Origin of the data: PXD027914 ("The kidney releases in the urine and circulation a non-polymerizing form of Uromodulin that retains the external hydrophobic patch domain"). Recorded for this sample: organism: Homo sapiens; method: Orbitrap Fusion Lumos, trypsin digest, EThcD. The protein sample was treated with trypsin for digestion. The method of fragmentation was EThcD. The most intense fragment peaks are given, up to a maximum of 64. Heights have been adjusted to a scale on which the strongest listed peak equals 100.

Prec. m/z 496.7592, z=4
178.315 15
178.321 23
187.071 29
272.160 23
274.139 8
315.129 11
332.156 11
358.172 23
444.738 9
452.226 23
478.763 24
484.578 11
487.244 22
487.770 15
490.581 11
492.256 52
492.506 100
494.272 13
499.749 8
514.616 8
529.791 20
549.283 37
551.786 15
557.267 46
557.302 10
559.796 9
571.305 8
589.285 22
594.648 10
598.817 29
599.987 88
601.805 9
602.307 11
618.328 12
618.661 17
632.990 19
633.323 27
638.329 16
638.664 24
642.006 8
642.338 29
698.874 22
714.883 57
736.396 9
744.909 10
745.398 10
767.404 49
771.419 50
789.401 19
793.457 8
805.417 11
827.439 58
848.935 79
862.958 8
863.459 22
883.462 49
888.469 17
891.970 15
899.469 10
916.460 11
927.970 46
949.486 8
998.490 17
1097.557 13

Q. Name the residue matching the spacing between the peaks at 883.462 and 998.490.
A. Between the peaks lies a gap of 115.028, matching aspartate (D), for which the residue mass is 115.027.

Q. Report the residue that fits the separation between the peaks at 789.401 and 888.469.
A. gap=99.068; residue=valine (V); residue mass=99.068

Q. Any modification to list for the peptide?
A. Negative.

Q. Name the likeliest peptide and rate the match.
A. ADGAQPKPTDVVTVHYTGK, 99%

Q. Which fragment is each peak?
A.
492.506	precursor-NH3⁴⁺
599.987	y17³⁺
848.935	c16²⁺
827.439	z15²⁺
714.883	z13²⁺
492.256	precursor-H2O⁴⁺
771.419	y14²⁺
767.404	c15²⁺
883.462	c9
557.267	c6
927.970	c18²⁺
549.283	c11²⁺
187.071	b2
598.817	c12²⁺
633.323	z18³⁺ isotope
638.664	y18³⁺ isotope
452.226	z4
698.874	c14²⁺
589.285	z5
632.990	z18³⁺
789.401	z7
998.490	c10
888.469	z8
638.329	y18³⁺
551.786	z10²⁺
1097.557	c11
494.272	z9²⁺
332.156	c4
805.417	y7
602.307	z11²⁺
315.129	b4
594.648	z17³⁺
557.302	y15³⁺
899.469	y17²⁺
559.796	y10²⁺
601.805	y11-NH3²⁺
444.738	z8²⁺
499.749	c10²⁺
862.958	z16²⁺
514.616	y14³⁺

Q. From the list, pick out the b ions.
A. b2 and b4.

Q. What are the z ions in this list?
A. z4, z5, z7, z8, z9, z10, z11, z13, z15, z16, z17 and z18.